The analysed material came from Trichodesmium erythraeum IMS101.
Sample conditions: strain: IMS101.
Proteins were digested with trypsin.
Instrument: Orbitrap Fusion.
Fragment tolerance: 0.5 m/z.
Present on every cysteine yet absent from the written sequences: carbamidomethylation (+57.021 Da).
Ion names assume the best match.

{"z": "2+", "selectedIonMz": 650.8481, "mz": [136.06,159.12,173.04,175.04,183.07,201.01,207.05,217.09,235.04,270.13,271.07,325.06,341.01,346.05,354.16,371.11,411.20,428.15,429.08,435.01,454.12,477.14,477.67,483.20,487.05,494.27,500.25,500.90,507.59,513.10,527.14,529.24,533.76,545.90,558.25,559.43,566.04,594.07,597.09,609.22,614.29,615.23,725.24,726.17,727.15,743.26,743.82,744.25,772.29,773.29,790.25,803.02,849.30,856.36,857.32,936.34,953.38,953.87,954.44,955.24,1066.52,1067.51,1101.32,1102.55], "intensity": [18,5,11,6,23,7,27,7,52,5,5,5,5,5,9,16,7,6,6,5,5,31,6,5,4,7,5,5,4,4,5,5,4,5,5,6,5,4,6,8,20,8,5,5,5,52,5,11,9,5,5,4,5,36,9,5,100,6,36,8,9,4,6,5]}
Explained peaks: 175.04 y1 +R; 371.11 y3 +PV; 500.25 y4 +E; 614.29 y5 +N; 743.26 y6 +E; 856.36 y7 +I; 953.38 y8 +P; 477.14 y8^2; 1066.52 y9 +L; 533.76 y9^2; 235.04 b2 +YA; 558.25 b5 +LPI; 354.16 y3-NH3; 483.20 y4-NH3; 725.24 y6-H2O; 726.17 y6-NH3; 936.34 y8-NH3; 217.09 b2-H2O; 207.05 a2; 615.23 y5 13C; 857.32 y7 13C; 1067.51 y9 13C
Call: YALPIENEPVR
Assignment confidence: high, 99%
Elemental formula: C59H93N15O18
Monoisotopic mass: 1299.6823 Da
Error: -0.5 ppm
Share of listed intensity explained: 58%
Cleavages seen: 8 of 10
Source protein: peptidylprolyl isomerase (Tery_1312, Q116D7)
Residues: 64-74
Neutral mass: 1299.682 Da